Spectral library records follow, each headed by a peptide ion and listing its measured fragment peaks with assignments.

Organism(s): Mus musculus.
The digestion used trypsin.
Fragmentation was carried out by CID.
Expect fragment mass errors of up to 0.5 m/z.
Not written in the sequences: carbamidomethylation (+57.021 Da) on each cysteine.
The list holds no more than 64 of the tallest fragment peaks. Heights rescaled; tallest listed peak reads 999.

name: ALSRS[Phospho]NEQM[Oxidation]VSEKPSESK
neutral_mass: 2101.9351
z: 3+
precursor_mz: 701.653
mz: [234.42, 428.19, 442.13, 499.99, 508.26, 547.27, 548.99, 557.79, 569.72, 603.31, 624.76, 627.96, 630.52, 633.20, 634.14, 635.62, 636.35, 640.58, 642.06, 644.12, 647.99, 649.08, 650.08, 652.04, 653.08, 654.89, 656.67, 658.40, 659.52, 662.80, 663.73, 666.52, 668.46, 669.29, 670.43, 674.53, 675.36, 677.06, 679.69, 680.67, 681.84, 683.20, 684.25, 690.36, 692.11, 692.82, 740.46, 774.67, 804.25, 838.49, 842.86, 873.50, 877.63, 886.75, 887.54, 891.54, 892.58, 904.52, 926.78, 935.62, 936.52, 960.23, 966.54, 1213.65]
i: [21, 25, 29, 26, 23, 49, 31, 46, 22, 22, 34, 21, 26, 35, 32, 43, 77, 52, 83, 28, 183, 22, 26, 150, 163, 40, 21, 22, 26, 229, 154, 29, 377, 999, 22, 44, 162, 53, 62, 486, 61, 22, 82, 22, 106, 49, 21, 20, 28, 27, 23, 20, 24, 60, 34, 70, 28, 30, 38, 180, 55, 25, 28, 23]
ion: [null, "b4", null, null, "b9-98(2+)", "y5", null, null, null, null, null, null, null, null, null, null, null, null, null, null, null, null, null, null, "b17(3+)", null, null, null, null, null, null, null, null, "precursor-98(3+)", null, null, "y6", null, null, null, null, null, null, null, "b6-17", null, "b7-98", null, null, null, null, "y8-18", null, "b16-98(2+)", null, "y8", "y8 13C", null, null, "b16(2+)", null, null, "b8", null]
Confidence in the match: 0.85
Other candidates: ALS[Phospho]RSNEQM[Oxidation]VSEKPSESK, probability 0.10